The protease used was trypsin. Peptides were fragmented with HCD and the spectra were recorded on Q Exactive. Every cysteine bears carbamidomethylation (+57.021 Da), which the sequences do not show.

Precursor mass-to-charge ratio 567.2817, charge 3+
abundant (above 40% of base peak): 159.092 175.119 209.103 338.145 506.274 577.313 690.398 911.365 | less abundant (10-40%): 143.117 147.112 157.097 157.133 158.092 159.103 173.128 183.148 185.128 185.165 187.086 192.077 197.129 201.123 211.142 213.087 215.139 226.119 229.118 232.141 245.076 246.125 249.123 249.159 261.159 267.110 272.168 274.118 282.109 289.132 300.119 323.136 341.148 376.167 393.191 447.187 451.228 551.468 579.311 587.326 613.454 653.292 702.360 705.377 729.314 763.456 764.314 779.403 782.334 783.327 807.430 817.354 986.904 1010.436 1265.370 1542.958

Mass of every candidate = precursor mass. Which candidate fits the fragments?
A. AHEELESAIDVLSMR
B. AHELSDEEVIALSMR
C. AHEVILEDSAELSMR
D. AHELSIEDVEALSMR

(B)

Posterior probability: 99%
What each peak is:
| m/z | ion |
|---|---|
| 175.12 | y1 |
| 393.19 | y3 |
| 506.27 | y4 |
| 577.31 | y5 |
| 690.40 | y6 |
| 209.10 | b2 |
| 338.15 | b3 |
| 451.23 | b4 |
| 226.12 | b4 2+ |
| 653.29 | b6 |
| 782.33 | b7 |
| 911.37 | b8 |
| 1010.44 | b9 |
| 158.09 | y1-NH3 |
| 289.13 | y2-NH3 |
| 376.17 | y3-NH3 |
| 764.31 | b7-H2O |
| 447.19 | b8-H2O 2+ |
| 157.13 | IA-CO internal |
| 173.13 | LS-CO internal |
| 185.13 | IA internal |
| 201.12 | LS internal |
| 229.12 | EV internal |
| 245.08 | DE internal |
| 267.11 | HE internal |